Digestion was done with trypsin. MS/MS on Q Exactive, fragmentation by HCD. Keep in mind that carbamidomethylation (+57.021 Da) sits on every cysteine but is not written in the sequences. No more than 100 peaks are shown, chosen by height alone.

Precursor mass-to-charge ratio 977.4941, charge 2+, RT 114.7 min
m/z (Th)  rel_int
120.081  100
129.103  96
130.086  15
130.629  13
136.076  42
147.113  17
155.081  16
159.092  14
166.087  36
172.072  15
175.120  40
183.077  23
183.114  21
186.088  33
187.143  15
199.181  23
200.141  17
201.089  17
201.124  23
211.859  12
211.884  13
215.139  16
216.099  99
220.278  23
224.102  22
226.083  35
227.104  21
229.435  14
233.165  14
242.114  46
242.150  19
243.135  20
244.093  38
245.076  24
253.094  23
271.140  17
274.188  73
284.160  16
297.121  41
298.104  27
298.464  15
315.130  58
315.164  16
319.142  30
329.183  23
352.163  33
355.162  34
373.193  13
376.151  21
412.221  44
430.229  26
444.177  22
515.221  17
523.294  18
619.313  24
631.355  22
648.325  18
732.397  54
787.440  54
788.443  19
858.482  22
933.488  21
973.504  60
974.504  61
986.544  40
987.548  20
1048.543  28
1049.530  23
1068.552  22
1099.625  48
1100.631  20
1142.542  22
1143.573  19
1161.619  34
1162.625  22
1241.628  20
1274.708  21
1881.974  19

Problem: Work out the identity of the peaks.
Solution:
166.087 y1+
216.099 b2+
329.183 b3+
430.229 b4+
1048.543 b9+
1161.619 b10+
1274.708 b11+
412.221 b4-H2O+
120.081 imm F
1162.625 b10+ isotope

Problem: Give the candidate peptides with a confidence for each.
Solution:
  TNLTIKDFDLIEANEAF (99%)

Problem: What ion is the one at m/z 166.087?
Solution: The ion y1+ accounts for m/z 166.087: the last residue (F), charge 1+.

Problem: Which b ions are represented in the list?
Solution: b2, b3, b4, b9, b10 and b11.

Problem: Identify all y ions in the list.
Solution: y1.

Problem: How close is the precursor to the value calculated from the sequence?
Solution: Calc. m/z 977.4938, error +0.3 ppm.